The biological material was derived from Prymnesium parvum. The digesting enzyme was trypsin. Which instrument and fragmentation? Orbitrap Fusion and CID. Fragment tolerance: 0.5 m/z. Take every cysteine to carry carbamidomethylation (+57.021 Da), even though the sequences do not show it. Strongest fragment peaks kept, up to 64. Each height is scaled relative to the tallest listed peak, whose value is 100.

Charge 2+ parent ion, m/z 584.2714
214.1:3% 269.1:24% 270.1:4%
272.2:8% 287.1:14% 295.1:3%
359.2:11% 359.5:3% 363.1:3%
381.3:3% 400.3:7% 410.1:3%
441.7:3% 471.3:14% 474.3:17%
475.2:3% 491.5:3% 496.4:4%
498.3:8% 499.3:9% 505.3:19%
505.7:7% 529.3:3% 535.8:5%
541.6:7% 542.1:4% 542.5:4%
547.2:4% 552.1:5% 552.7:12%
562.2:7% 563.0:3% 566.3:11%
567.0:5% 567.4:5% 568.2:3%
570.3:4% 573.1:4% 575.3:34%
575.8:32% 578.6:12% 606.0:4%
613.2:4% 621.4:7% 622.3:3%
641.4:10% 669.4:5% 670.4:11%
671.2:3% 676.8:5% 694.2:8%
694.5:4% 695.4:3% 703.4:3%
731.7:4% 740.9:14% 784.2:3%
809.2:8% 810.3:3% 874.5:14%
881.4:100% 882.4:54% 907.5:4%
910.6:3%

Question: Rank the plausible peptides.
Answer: GTQPYFDPSR, 0.99

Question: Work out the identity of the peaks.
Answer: 881.4 y7, 882.4 y7 M+1, 575.3 precursor-H2O(2+), 269.1 b3-H2O, 505.3 y8(2+), 474.3 y4, 287.1 b3, 359.2 y3, 694.2 b6, 809.2 b7, 621.4 y5, 547.2 b5, 622.3 y5 M+1, 475.2 y4 M+1, 810.3 b7 M+1, 529.3 b5-H2O

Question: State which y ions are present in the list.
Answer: y3, y4, y5, y7 and y8.

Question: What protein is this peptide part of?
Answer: Fibronectin type III-like domain-containing protein (AB1Y20_017613, A0AB34JNX6), residues 361 to 370.

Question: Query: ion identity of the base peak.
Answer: m/z 881.4 represents y7, namely the last 7 residues (PYFDPSR), charge 1+.